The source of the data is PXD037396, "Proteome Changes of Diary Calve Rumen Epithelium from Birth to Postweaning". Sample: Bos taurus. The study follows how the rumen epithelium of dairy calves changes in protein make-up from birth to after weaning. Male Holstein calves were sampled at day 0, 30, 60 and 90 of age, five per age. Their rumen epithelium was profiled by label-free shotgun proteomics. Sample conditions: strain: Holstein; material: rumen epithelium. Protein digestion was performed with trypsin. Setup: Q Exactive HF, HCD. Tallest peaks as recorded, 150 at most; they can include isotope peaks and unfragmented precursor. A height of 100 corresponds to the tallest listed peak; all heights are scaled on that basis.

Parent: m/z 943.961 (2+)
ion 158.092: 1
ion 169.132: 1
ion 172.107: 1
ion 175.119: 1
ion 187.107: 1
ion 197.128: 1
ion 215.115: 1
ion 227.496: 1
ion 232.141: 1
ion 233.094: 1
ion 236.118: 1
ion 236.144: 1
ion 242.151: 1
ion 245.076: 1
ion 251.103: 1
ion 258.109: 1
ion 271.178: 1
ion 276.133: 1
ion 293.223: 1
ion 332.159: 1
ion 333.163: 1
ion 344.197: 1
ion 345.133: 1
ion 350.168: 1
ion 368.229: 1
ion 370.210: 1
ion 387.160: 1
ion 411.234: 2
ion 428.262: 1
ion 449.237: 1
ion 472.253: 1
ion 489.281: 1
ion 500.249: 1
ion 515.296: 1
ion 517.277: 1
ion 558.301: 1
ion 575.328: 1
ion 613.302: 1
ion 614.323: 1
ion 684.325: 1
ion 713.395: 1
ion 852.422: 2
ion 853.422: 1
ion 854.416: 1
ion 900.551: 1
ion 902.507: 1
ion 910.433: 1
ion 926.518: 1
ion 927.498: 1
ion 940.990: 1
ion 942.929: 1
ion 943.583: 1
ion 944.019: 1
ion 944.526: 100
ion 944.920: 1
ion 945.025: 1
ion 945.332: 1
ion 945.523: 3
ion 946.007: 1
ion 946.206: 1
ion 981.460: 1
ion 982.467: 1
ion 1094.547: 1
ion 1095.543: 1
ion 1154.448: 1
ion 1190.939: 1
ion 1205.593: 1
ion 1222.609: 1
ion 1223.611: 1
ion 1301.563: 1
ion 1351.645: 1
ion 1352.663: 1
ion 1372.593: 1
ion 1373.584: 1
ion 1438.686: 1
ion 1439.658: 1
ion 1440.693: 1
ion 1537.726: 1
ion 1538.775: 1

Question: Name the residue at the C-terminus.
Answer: That is arginine (R).

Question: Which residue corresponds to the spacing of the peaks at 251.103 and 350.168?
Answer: Peak-to-peak difference 99.065; matches valine (V), residue mass 99.068.

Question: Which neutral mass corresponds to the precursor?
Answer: That works out to 1885.907 Da: (m/z − 1.00728) × 2.

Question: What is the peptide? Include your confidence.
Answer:
  YSVVSEQLEPAATSSYR: 99%

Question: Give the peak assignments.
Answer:
m/z 158.092: y1-NH3
m/z 175.119: y1
m/z 233.094: b2-H2O
m/z 251.103: b2
m/z 332.159: b3-H2O
m/z 333.163: b3-H2O isotope
m/z 350.168: b3
m/z 449.237: b4
m/z 613.302: y5
m/z 684.325: y6
m/z 852.422: y8
m/z 853.422: y8 isotope
m/z 981.460: y9
m/z 982.467: y9 isotope
m/z 1094.547: y10
m/z 1095.543: y10 isotope
m/z 1205.593: y11-NH3
m/z 1222.609: y11
m/z 1223.611: y11 isotope
m/z 1351.645: y12
m/z 1438.686: y13
m/z 1537.726: y14

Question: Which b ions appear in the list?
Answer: b2, b3 and b4.

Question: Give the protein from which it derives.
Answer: Plakophilin-3 (PKP3, Q08DQ0), residues 194 to 210.

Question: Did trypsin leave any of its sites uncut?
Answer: The peptide contains none.

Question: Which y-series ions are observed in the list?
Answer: y1, y5, y6, y8, y9, y10, y11, y12, y13 and y14.